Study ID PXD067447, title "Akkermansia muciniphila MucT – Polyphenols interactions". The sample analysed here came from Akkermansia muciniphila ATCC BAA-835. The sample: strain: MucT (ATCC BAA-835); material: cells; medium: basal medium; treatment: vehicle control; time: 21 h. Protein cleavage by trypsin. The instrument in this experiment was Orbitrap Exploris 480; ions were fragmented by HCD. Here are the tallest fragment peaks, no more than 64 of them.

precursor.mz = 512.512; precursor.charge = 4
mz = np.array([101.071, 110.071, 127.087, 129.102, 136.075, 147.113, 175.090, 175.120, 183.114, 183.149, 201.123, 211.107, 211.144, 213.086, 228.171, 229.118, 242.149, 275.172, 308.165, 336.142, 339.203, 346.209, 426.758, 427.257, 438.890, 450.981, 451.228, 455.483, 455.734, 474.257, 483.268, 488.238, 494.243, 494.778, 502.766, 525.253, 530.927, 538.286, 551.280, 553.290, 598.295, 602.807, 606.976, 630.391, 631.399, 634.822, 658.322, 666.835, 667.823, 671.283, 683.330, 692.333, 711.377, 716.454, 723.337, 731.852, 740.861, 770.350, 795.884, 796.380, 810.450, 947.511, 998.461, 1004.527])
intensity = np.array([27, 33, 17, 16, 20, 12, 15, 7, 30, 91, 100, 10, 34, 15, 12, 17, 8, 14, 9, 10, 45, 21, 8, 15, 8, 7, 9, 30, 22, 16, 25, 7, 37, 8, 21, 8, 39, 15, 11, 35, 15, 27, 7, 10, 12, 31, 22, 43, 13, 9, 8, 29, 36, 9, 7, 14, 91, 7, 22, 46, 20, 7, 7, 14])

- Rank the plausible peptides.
  EVPIQPDYTGHVLDHAGAK (confident)

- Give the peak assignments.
  101.071 = immonium Q; 110.071 = immonium H; 129.102 = y1-H2O; 136.075 = immonium Y; 147.113 = y1; 183.149 = internal-PI-CO; 201.123 = a2; 211.107 = b2-H2O; 211.144 = internal-PI; 213.086 = internal-PD; 229.118 = b2; 242.149 = internal-IQ; 275.172 = y3; 308.165 = b3-H2O; 339.203 = internal-PIQ; 346.209 = y4; 455.483 = y17 4+; 455.734 = y17 4+ iso1; 474.257 = y9 2+; 483.268 = y5; 494.243 = y14 3+; 502.766 = y10 2+; 551.280 = internal-PIQPD; 553.290 = y11 2+; 598.295 = y6; 606.976 = y17 3+; 634.822 = y12 2+; 671.283 = internal-PDYTGH; 683.330 = y13-H2O 2+; 692.333 = y13 2+; 711.377 = y7; 731.852 = y14-H2O 2+; 740.861 = y14 2+; 795.884 = y15-H2O 2+; 796.380 = y15-NH3 2+; 810.450 = y8; 947.511 = y9; 1004.527 = y10